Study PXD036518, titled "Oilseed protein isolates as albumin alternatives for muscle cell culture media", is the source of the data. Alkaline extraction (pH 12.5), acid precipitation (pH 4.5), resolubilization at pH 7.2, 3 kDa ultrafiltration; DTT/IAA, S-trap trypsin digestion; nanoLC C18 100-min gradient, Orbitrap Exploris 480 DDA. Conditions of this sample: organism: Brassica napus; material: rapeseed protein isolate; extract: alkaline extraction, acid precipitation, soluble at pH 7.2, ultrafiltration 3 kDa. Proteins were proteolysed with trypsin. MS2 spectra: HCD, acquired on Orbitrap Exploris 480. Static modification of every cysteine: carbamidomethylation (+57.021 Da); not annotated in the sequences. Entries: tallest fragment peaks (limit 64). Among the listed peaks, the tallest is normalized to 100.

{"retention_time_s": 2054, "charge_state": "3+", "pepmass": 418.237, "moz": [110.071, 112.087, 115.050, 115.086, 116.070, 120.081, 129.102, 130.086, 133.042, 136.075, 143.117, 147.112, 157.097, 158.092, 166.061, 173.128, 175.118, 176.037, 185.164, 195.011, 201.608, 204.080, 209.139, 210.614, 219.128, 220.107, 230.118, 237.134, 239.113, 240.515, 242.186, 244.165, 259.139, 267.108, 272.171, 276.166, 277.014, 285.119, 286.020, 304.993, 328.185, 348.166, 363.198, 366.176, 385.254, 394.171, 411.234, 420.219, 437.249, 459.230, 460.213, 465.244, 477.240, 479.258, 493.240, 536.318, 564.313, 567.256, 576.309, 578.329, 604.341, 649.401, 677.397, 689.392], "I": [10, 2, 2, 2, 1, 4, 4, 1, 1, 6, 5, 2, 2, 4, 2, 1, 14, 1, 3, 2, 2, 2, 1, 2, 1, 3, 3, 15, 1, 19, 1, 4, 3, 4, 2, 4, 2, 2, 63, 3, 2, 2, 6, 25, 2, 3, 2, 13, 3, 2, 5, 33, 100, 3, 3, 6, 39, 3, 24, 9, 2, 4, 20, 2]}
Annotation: 477.240 is y5, 564.313 is b5, 465.244 is b4, 366.176 is b3, 576.309 is y6, 677.397 is b6, 237.134 is b2, 175.118 is y1, 420.219 is y4, 110.071 is immonium H, 536.318 is a5, 363.198 is y3, 460.213 is y5-17, 267.108 is HE internal, 276.166 is y2, 158.092 is y1-17, 129.102 is VG-28 internal, 649.401 is a6, 437.249 is a4, 259.139 is y2-17, 230.118 is y5-18^2, 201.608 is y4-18^2, 348.166 is b3-18, 459.230 is y5-18, 115.050 is GG internal, 689.392 is y7, 112.087 is immonium R-17, 328.185 is EVV internal, 157.097 is VG internal, 210.614 is y4^2, 209.139 is a2, 239.113 is HE-28 internal
Suggested sequence: VHEVVLVGGSTR
Assignment confidence: 99%
Modified residues: none; Formula: C54H93N17O17; Monoisotopic mass: 1251.6935 Da; Share of listed intensity explained: 69%; Bond coverage: 10 of 11; Observed mass: 1251.689 Da; Residues whose order the peaks leave open: V1-H2